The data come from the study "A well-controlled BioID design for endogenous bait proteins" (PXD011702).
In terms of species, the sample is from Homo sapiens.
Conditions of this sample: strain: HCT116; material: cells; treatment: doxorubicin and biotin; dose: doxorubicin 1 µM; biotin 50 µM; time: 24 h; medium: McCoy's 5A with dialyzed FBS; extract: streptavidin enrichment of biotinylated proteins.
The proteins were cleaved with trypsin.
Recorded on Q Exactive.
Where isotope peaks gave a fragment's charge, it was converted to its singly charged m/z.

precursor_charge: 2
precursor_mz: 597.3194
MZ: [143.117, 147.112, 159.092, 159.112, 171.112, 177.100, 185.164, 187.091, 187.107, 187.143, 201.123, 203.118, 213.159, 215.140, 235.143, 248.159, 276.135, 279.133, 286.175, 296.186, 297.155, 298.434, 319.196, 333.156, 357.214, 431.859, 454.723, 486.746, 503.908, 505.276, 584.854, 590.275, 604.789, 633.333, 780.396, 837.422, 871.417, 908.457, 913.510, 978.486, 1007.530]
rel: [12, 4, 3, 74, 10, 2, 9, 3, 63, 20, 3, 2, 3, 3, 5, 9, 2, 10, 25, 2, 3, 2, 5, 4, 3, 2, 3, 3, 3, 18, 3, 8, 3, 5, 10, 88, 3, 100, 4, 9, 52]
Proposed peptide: SVVAGFQWATK [firm]
Modifications: none | Theoretical neutral mass: 1192.6241 Da | Intensity explained: 82% | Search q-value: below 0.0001 | Protein: Elongation factor 2 (EEF2, P13639) | Observed mass: 1192.624 Da
Interpreted peaks:
147.112,y1
248.159,y2
319.196,y3
505.276,y4
633.333,y5
780.396,y6
837.422,y7
908.457,y8
1007.530,y9
187.107,b2
286.175,b3
357.214,b4
159.112,a2
143.117,int VA-CO
171.112,int VA
276.135,int FQ
333.156,int GFQ
159.092,immonium W